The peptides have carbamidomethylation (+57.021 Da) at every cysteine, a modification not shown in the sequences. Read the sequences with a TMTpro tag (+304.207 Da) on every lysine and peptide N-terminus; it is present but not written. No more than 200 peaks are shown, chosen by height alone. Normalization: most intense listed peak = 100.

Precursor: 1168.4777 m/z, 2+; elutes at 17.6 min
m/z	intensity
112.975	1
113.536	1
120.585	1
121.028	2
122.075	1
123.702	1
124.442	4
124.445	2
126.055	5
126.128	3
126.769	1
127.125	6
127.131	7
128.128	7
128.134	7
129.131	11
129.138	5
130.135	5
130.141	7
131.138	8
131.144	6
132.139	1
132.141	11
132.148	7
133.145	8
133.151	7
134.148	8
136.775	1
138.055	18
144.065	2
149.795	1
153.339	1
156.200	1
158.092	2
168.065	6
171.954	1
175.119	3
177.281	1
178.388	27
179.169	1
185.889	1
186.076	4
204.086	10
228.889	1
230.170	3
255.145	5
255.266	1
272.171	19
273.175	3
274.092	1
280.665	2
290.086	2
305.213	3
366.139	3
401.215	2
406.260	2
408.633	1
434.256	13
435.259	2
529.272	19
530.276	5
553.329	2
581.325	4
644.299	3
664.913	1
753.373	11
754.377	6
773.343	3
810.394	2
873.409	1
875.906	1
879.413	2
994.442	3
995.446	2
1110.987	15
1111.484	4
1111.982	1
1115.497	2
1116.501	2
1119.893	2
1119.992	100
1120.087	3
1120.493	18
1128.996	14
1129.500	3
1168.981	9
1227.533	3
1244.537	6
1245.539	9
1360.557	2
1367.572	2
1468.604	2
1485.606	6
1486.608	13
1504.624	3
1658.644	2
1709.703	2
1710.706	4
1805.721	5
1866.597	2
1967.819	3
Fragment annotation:
* 175.12 = y1 +R
* 272.17 = y2 +P
* 401.22 = y3 +E
* 529.27 = y4 +Q
* 644.30 = y5 +D
* 773.34 = y6 +E
* 1115.50 = y9 +NEV
* 1244.54 = y10 +E
* 434.26 = b1 +E
* 581.33 = b2 +F
* 753.37 = b4 +GD
* 810.39 = b5 +G
* 158.09 = y1-NH3
* 255.15 = y2-NH3
* 1485.61 = y13-H3PO4
* 879.41 = b6-H3PO4
* 994.44 = b7-H3PO4
* 1709.70 = b13-H3PO4
* 406.26 = a1
* 553.33 = a2
* 305.21 = cleaved tag
* 126.13 = reporter
* 127.13 = reporter
* 127.13 = reporter
* 128.13 = reporter
* 128.13 = reporter
* 129.13 = reporter
* 129.14 = reporter
* 130.14 = reporter
* 130.14 = reporter
* 131.14 = reporter
* 131.14 = reporter
* 132.14 = reporter
* 132.14 = reporter
* 132.15 = reporter
* 133.15 = reporter
* 133.15 = reporter
* 134.15 = reporter
* 273.18 = y2 13C
* 435.26 = b1 13C
* 530.28 = y4 13C
* 754.38 = b4 13C
* 995.45 = b7-H3PO4 13C
* 1116.50 = y9 13C
* 1245.54 = y10 13C
Leading candidate: EFGDGS(+79.97)DENEVEDQEPR, probability 99%
Modifications: phosphorylation on S6
Chemical formula: C86[13C]7H140N23[15N]2O43P
Calculated mass: 2334.9450 Da
Error: -1.8 ppm
Share of listed intensity explained: 44%
Bonds covered: 12 of 16
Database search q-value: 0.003
From protein: DnaJ homolog subfamily C member 21 (Dnajc21, E9Q8D0)
Position in protein: 278-294
Species: Mus musculus
Measured neutral mass: 2334.941 Da
Residues whose order the peaks leave open: G3-D4, S6-D7, N9-V11

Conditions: The specimen is from Mus musculus. Experimental condition: strain: Collaborative Cross strains (mixed in multiplex); material: kidney; treatment: fasted 6 hours; extract: Fe-NTA phosphopeptide enrichment; multiplexed samples: male and female mice of 58 Collaborative Cross strains plus pooled reference. Proteins were digested with trypsin. Acquired with HCD fragmentation.